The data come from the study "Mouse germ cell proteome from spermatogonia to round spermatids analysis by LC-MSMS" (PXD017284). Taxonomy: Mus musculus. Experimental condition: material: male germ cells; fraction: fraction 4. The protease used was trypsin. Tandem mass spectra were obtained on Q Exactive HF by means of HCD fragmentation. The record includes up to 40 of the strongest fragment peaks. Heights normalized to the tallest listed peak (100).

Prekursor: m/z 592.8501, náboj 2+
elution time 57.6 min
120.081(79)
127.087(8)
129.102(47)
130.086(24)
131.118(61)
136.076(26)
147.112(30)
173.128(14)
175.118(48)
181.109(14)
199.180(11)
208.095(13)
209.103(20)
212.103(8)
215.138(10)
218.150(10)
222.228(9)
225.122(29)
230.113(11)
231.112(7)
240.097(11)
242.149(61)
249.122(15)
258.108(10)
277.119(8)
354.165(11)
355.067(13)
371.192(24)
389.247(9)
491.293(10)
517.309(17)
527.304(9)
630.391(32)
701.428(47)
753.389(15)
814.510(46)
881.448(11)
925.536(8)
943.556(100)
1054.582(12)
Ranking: {"LQELALQTLR": "firm, 99%"}
Backbone bonds with an ion: 7 of 9
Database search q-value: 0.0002
From protein: DNA replication ATP-dependent helicase/nuclease DNA2 (Dna2, Q6ZQJ5)
Residues: 180-189
Neutral mass: 1183.686 Da
Order not shown by the fragments: L1-Q2, T8-L9
Assignments: 943.556 y8; 242.149 b2; 175.118 y1; 701.428 y6; 814.510 y7; 630.391 y5; 225.122 b2-NH3; 371.192 b3; 517.309 y4; 1054.582 y9-NH3; 240.097 internal QE-H2O; 230.113 internal QT; 354.165 b3-NH3; 258.108 internal QE; 215.138 internal TL; 389.247 y3; 527.304 y9-H2O++; 212.103 internal QT-H2O; 925.536 y8-H2O